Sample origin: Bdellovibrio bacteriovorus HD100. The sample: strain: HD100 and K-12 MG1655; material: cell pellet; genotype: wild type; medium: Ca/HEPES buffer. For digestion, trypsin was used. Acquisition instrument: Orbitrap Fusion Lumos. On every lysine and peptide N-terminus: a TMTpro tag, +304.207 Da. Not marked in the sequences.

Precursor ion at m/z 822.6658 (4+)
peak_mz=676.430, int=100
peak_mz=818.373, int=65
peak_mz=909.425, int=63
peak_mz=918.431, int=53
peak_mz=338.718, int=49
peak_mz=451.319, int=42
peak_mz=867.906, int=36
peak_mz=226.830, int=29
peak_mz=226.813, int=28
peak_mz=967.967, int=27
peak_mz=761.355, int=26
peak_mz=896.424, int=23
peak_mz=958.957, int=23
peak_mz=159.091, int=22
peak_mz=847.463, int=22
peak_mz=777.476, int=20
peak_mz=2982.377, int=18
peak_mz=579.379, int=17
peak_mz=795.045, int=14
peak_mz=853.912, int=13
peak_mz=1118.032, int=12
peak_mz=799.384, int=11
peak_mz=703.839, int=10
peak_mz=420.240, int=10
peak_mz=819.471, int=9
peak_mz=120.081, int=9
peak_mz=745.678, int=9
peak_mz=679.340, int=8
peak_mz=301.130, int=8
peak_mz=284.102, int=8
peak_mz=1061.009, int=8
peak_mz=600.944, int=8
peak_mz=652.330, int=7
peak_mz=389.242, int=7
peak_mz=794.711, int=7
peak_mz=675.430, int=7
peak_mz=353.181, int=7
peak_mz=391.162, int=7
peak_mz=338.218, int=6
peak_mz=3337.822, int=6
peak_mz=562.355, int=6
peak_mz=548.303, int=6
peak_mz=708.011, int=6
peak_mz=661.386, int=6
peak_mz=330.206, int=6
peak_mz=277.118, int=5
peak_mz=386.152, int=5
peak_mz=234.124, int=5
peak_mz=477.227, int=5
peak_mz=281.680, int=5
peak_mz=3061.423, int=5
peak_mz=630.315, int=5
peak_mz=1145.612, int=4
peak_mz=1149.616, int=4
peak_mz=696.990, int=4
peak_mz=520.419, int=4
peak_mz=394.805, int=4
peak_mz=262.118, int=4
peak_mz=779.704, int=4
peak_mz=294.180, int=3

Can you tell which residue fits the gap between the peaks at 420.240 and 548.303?
The spacing comes out at 128.063. That corresponds to glutamine (Q), residue mass 128.059.

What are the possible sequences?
{"DQMPVRDMEDNVTVWNFETPQK": "confident"}

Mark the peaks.
y1 = 451.319; y2 = 579.379; y3 = 676.430; y3^2+ = 338.718; y4 = 777.476; y4^2+ = 389.242; b1 = 420.240; b2 = 548.303; b3 = 679.340; b9^2+ = 703.839; b10^2+ = 761.355; b11^2+ = 818.373; b12^2+ = 867.906; b13^2+ = 918.431; b14^2+ = 967.967; b15^2+ = 1061.009; b16^2+ = 1118.032; y2-NH3 = 562.355; y2-NH3^2+ = 281.680; y3-NH3^2+ = 330.206; y7-H2O = 1149.616; b8-H2O^2+ = 630.315; b13-H2O^2+ = 909.425; b14-H2O^2+ = 958.957; internal NF-CO = 234.124; internal NF = 262.118; internal FE = 277.118; internal WN = 301.130; internal NFE = 391.162; immonium F = 120.081; immonium W = 159.091

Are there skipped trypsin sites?
1 left uncut: after R6.

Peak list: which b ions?
b1, b2, b3, b9, b10, b11, b12, b13, b14, b15 and b16.